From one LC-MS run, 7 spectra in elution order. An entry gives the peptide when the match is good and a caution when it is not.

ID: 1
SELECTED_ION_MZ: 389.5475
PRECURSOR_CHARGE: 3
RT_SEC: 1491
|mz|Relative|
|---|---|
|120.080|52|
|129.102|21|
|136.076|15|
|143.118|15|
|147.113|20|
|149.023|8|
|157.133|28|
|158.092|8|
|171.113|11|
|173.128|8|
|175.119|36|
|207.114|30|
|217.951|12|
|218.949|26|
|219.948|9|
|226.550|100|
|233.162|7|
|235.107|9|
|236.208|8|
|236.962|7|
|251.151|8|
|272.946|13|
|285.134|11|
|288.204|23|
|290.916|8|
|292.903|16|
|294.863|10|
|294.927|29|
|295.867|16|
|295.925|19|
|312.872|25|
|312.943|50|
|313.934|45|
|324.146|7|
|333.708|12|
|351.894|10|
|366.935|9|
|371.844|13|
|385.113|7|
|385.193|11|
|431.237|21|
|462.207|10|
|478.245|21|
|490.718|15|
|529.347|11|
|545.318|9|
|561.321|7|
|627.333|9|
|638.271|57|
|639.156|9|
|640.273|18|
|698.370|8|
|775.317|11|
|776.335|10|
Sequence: LGLGQASHDIR
Chance of being right: 0.90
Explained intensity: 11%
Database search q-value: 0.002
Residues the ladder does not order: L1-G2, L3-Q5, S7-D9
Peak assignments:
143.118,a2
158.092,y1-NH3
171.113,b2
175.119,y1
288.204,y2
627.333,y5
698.370,y6

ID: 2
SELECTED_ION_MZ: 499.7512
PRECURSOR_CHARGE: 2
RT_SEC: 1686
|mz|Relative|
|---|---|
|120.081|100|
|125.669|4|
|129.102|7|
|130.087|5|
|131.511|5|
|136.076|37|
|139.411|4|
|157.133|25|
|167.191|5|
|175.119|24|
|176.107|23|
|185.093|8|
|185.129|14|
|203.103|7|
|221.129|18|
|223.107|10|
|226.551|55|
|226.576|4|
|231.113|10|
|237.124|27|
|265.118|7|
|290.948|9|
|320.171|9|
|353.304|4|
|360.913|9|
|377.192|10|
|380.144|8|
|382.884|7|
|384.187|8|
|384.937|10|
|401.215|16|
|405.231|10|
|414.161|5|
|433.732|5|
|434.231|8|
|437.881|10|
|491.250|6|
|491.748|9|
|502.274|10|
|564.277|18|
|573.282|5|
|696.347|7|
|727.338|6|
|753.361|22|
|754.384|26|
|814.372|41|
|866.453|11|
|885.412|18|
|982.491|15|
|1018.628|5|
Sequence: LASYYPER
Chance of being right: 0.99
Explained intensity: 29%
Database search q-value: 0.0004
Residues the ladder does not order: P6-E7
Peak assignments:
136.076,Y immonium
157.133,a2
175.119,y1
185.129,b2
384.187,y3-NH3
401.215,y3
564.277,y4
727.338,y5
814.372,y6
885.412,y7

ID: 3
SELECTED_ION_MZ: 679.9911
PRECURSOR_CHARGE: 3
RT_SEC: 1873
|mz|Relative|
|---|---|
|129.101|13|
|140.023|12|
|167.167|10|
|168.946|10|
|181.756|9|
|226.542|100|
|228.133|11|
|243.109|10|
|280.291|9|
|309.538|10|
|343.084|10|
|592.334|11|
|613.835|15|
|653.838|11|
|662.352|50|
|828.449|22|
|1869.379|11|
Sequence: GGEDGGQNPGNNLHVSGLSTK
Chance of being right: 0.60
Peak assignments:
129.101,y1-H2O
243.109,int(GGQ)
592.334,y6
613.835,y12²⁺
653.838,y13-NH3²⁺
662.352,y13²⁺
828.449,y8

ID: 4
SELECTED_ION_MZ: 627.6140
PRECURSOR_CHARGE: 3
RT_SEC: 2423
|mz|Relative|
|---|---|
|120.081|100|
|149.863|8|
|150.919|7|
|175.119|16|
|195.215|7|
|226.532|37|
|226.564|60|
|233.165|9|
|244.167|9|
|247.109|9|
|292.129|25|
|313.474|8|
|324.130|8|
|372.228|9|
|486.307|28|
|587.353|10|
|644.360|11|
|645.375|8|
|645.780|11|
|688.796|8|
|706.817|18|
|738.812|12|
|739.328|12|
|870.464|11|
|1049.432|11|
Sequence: SGFLGEHSC[Carbamidomethyl]M[Oxidation]DGTPTLR
Chance of being right: 0.90
Explained intensity: 57%
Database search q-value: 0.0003
Residues the ladder does not order: S1-F3, G5-E6, H7-D11, P14-L16
Peak assignments:
120.081,F immonium
175.119,y1
292.129,b3
324.130,int(GEH)
372.228,y3-NH3
486.307,y4
587.353,y5
644.360,y6
645.780,y11²⁺
706.817,y13-CH4SO²⁺
738.812,y13²⁺
1049.432,y9-NH3

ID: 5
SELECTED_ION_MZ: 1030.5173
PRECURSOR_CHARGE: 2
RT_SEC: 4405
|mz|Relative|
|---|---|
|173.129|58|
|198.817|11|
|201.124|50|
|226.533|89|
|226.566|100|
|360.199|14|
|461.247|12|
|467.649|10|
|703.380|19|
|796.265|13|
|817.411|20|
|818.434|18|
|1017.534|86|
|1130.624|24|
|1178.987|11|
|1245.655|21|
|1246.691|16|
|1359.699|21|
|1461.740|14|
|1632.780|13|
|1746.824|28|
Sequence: TVIDGNTNDISLNELTGGAR
Chance of being right: 0.99
Explained intensity: 54%
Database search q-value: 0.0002
Source protein: Vacuolar protein sorting-associated protein 1 (FOMPIDRAFT_1051435, S8E045)
Residues the ladder does not order: T1-V2, D4-T7, S11-L12, E14-L15, G17-R20
Peak assignments:
173.129,a2
201.124,b2
360.199,y4
461.247,y5
703.380,y7
817.411,y8
1017.534,y10
1130.624,y11
1245.655,y12
1359.699,y13
1746.824,y17

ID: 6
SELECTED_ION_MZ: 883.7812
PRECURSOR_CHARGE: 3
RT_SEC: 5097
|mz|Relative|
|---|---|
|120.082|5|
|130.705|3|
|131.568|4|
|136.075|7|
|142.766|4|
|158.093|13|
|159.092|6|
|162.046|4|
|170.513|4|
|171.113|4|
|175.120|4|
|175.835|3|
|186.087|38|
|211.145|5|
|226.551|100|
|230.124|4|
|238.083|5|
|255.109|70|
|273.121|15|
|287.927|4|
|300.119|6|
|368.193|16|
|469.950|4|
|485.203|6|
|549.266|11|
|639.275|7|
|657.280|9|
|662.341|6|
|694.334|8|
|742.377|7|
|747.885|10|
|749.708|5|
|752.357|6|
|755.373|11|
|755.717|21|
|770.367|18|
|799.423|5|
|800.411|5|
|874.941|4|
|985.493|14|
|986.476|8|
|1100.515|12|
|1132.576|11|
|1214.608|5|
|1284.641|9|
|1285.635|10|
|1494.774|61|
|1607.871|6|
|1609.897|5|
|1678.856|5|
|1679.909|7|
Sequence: NASIPSDGQTALPIALDWHISDATR
Chance of being right: 0.90
Explained intensity: 54%
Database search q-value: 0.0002
Source protein: Choline/carnitine acyltransferase domain-containing protein (FOMPIDRAFT_1117071, S8EDA4)
Residues the ladder does not order: N1-A2, P5-A11, P13-I14, A15-L16, S21-T24
Peak assignments:
158.093,a2
159.092,W immonium
175.120,y1
186.087,b2
211.145,int(IP)
255.109,b3-H2O
273.121,b3
300.119,int(PSD)
368.193,b4-H2O
485.203,int(PSDGQ)
549.266,y5
662.341,y6
747.885,y13²⁺
799.423,y7
985.493,y8
1100.515,y9
1132.576,y21²⁺
1284.641,y11
1285.635,y11+i
1494.774,y13
1607.871,y14

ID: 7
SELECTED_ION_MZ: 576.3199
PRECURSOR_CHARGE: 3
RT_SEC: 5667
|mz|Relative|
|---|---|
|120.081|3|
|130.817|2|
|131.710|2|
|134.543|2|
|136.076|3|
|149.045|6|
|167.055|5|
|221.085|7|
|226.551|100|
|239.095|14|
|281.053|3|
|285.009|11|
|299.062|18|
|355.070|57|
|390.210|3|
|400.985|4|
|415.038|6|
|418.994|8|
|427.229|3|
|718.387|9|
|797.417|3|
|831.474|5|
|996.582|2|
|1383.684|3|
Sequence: NQALIQEVISQISQR
Chance of being right: 0.90
Explained intensity: 8%
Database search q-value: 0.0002
Residues the ladder does not order: N1-L4, I5-E7, S10-I12, S13-R15
Peak assignments:
390.210,y3
427.229,b4
718.387,y6
797.417,b7
831.474,y7

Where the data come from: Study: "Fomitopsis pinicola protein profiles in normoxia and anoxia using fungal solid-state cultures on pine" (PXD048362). Species sampled: Fomitopsis pinicola. Shotgun proteomics compared the brown-rot fungus Fomitopsis pinicola grown in solid-state culture on pine wood under normoxia (air) and anoxia (nitrogen). The aim was to characterise the molecular changes, including wood-degrading enzymes, induced by each atmosphere. The enzyme used for digestion was trypsin. The measurements were made on Orbitrap Exploris 480.